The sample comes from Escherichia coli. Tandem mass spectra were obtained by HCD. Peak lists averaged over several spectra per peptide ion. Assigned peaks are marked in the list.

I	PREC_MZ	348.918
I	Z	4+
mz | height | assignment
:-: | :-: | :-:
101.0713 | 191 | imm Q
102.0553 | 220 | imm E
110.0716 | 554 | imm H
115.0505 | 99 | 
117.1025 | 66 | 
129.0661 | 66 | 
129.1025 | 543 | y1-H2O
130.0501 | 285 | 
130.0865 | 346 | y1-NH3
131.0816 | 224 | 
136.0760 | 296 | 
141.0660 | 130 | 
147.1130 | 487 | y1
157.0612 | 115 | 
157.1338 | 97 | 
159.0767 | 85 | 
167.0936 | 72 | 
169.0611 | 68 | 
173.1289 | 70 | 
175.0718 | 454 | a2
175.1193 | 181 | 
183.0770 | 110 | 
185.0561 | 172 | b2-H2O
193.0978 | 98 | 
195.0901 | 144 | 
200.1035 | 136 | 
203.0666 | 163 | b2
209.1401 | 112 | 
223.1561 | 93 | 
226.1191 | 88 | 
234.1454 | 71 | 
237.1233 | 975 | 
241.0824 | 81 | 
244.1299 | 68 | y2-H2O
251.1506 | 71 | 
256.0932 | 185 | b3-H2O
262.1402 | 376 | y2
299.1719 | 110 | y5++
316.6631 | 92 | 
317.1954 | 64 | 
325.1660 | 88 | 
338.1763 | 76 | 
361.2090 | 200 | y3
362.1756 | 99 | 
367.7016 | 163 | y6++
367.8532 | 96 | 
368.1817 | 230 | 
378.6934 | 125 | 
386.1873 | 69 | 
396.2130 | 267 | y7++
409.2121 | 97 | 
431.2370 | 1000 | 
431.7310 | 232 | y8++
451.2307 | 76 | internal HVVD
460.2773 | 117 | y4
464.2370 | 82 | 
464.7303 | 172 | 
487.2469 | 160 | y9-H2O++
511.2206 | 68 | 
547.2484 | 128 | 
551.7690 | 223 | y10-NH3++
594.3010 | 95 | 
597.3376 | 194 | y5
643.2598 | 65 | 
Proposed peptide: DSAQEAGHHVVDK (0.99)
Calculated monoisotopic mass: 1391.6430 Da
Intensity explained: 46%
Backbone bonds with an ion: 9 of 12
Protein match: Molybdenum cofactor biosynthesis protein B (moaB, P0AEZ9)
Residues: 35-47
Species: Escherichia coli
Residues whose order the peaks leave open: D1-S2, A3-E5